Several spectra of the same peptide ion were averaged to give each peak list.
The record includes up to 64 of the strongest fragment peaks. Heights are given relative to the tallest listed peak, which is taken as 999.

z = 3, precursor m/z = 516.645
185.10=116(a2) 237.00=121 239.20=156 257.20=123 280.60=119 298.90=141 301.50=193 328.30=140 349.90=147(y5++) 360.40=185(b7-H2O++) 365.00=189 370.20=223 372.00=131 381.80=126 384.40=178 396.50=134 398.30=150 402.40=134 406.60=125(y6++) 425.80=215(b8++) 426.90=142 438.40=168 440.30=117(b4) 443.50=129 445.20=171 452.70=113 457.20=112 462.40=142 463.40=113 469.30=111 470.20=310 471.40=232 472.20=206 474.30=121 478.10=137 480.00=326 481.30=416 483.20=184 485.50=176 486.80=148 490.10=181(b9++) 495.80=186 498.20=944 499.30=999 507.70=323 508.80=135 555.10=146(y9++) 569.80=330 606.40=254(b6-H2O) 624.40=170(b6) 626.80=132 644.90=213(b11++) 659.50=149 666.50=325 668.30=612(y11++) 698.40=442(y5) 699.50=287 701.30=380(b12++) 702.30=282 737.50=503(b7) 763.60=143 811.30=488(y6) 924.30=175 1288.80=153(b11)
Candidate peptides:
  LVLNPSLLQYFLK - 0.99
PTMs: none | Calculated monoisotopic mass: 1546.9123 Da | Bond coverage: 8 of 12 | Source protein: Metaxin-1 (mtx1, Q9HE00) | Position in protein: 97-109

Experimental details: Organism(s): Schizosaccharomyces pombe. The spectra were recorded with CID fragmentation. MS2 resolution: low (0.5 m/z tolerance).